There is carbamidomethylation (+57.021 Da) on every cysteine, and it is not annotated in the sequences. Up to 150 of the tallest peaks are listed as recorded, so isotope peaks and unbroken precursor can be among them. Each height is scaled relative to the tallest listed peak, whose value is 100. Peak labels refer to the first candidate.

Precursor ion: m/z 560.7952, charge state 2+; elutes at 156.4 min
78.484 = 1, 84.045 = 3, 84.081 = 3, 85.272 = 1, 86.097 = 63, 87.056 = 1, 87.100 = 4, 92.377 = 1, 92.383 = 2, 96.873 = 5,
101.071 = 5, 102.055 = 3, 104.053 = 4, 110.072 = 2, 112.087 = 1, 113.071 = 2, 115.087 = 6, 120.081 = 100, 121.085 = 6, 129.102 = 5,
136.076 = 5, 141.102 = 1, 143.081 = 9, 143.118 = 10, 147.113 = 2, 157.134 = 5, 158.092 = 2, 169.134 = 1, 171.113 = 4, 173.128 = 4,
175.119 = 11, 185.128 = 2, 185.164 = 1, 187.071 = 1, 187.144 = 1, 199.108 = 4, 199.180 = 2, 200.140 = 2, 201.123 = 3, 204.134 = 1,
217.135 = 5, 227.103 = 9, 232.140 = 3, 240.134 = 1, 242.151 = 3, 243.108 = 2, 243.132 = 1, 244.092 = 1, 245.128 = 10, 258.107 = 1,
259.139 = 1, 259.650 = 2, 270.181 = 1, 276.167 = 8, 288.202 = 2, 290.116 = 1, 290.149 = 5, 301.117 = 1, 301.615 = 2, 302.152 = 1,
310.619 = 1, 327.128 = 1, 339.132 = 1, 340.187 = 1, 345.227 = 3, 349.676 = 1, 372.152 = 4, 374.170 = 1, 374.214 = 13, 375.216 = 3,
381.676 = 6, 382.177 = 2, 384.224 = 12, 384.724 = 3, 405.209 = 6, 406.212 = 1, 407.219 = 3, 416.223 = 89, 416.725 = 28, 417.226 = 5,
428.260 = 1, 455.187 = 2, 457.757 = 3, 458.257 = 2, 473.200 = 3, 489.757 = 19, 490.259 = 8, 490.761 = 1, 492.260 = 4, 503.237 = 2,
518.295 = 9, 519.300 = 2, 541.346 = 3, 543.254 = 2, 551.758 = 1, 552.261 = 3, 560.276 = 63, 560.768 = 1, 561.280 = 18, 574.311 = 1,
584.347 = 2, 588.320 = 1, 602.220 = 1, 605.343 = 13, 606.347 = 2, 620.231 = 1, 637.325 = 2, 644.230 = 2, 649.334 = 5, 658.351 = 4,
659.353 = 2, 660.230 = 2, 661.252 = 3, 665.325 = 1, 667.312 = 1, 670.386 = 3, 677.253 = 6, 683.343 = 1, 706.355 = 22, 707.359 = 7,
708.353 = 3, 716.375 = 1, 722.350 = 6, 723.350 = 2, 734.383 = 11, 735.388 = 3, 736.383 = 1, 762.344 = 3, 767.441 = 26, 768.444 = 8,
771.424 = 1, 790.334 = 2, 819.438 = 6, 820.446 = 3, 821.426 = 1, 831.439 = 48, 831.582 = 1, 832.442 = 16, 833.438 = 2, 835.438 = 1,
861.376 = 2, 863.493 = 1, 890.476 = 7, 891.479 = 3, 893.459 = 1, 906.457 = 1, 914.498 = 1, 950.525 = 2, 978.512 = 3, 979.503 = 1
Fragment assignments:
175.12	y1 +R
232.14	y2 +G
345.23	y3 +L
492.26	y4 +M(+15.99)
605.34	y5 +L
734.38	y6 +E
831.44	y7 +P
416.22	y7 2+
978.51	y8 +F
489.76	y8 2+
143.08	b2 +AA
290.15	b3 +F
158.09	y1-NH3
428.26	y4-CH4SO
541.35	y5-CH4SO
588.32	y5-NH3
670.39	y6-CH4SO
716.38	y6-H2O
767.44	y7-CH4SO
384.22	y7-CH4SO 2+
407.22	y7-H2O 2+
457.76	y8-CH4SO 2+
115.09	a2
143.12	LG-CO internal
171.11	LG internal
199.11	PE-CO internal
217.14	FP-CO internal
227.10	PE internal
243.13	EL internal
245.13	FP internal
340.19	PEL internal
374.17	FPE internal
84.05	imm. E-H2O
86.10	imm. L/I
102.06	imm. E
104.05	imm. M
112.09	imm. R-NH3
120.08	imm. F
87.10	imm. L/I isotope
121.09	imm. F isotope
384.72	y7-CH4SO 2+ isotope
416.73	y7 2+ isotope
417.23	y7 2+ 2nd isotope
458.26	y8-CH4SO 2+ isotope
490.26	y8 2+ isotope
490.76	y8 2+ 2nd isotope
606.35	y5 isotope
735.39	y6 isotope
768.44	y7-CH4SO isotope
832.44	y7 isotope
Assignment: AAFPELM(+15.99)LGR, 99%
Mods: oxidation on M7
Chemical formula: C50H81N13O14S
Theoretical neutral mass: 1119.5747 Da
Error: +1.1 ppm
Bonds covered: 8 of 9
Observed mass: 1119.576 Da
Order not shown by the fragments: none

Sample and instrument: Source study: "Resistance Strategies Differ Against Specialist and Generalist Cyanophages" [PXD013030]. Sample conditions: organism: Synechococcus; treatment: cyanophage infection. Protease for the digest: trypsin. Fragmentation was carried out by HCD, with Q Exactive as the instrument.